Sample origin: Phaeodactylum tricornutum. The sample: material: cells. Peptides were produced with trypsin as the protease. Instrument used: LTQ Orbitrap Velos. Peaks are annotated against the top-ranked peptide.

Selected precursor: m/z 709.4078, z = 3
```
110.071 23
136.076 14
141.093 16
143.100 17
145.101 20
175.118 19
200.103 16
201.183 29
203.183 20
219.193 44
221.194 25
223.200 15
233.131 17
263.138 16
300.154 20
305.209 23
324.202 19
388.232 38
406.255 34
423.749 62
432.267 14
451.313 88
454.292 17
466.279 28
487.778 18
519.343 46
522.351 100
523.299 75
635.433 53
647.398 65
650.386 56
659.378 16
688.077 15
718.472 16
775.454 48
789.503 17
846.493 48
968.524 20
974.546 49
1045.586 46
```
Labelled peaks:
y1 +K(itraq8): 451.313
y2 +A: 522.351
y3 +L: 635.433
y6 +DAM(ox): 968.524
b1 +(itraq8)-T: 406.255
b2 +L: 519.343
b3 +Q: 647.398
b4 +Q: 775.454
b5 +A: 846.493
b6 +Q: 974.546
b7 +A: 1045.586
y4-CH4SO: 718.472
y5-CH4SO: 789.503
QA internal: 200.103
ALD internal: 300.154
tag ion: 305.209
Proposed peptide: (itraq8)-TLQQAQALDAM(ox)LAK(itraq8)
Assignment confidence: 99%
Other candidates: none in contention
Mass error: -0.5 ppm
Bonds covered: 11 of 13
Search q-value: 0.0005
Protein: Adenylate kinase active site lid domain-containing protein (PTTT1_LOCUS12853, A0A8J9T915)
Species: Phaeodactylum tricornutum
Neutral mass: 2125.202 Da